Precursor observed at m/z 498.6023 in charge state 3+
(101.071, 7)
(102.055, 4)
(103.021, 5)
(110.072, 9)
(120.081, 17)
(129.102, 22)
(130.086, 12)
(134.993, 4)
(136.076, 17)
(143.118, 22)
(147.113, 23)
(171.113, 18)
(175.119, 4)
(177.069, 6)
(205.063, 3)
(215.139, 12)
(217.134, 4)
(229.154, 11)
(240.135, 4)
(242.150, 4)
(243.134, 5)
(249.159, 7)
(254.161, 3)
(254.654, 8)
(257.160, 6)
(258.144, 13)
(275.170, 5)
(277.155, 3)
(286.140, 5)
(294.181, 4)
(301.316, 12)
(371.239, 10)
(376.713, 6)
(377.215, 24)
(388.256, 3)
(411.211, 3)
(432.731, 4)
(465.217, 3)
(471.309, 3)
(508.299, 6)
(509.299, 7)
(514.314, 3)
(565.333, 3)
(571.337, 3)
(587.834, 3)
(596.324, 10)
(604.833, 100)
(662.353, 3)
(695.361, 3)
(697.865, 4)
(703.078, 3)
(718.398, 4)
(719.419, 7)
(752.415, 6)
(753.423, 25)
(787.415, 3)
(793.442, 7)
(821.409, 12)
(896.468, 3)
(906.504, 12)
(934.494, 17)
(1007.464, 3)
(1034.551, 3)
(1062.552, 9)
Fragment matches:
147.113 → y1 +K
275.170 → y2 +Q
388.256 → y3 +I
695.361 → y6 +GFC
604.833 → y10^2
662.353 → y11^2 +D
697.865 → y12^2 +A
171.113 → b2 +VA
286.140 → b3 +D
129.102 → y1-18
130.086 → y1-17
257.160 → y2-18
596.324 → y10-17^2
143.118 → a2
258.144 → a3
514.314 → PRFI internal
571.337 → PRFIG internal
718.398 → PRFIGF internal
101.071 → Imm-Q
120.081 → Imm-F
Likeliest peptide: VADPRFIGFCIQK 99%
Formula: C69H108N18O17S; Error: -0.7 ppm; Intensity explained: 48%; Backbone bonds with an ion: 7 of 12; Source protein: UDP-N-acetylhexosamine pyrophosphorylase (Uap1, Q91YN5); Species: Mus musculus; Measured neutral mass: 1492.785 Da

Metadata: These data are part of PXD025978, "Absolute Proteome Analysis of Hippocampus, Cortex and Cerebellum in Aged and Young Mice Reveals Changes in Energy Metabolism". The sample derives from Mus musculus. Sample conditions: strain: C57BL/10J; extract: SDS lysate, MED FASP LysC and trypsin digest. Protein cleavage by trypsin. Spectra from Q Exactive HF, fragmentation method HCD.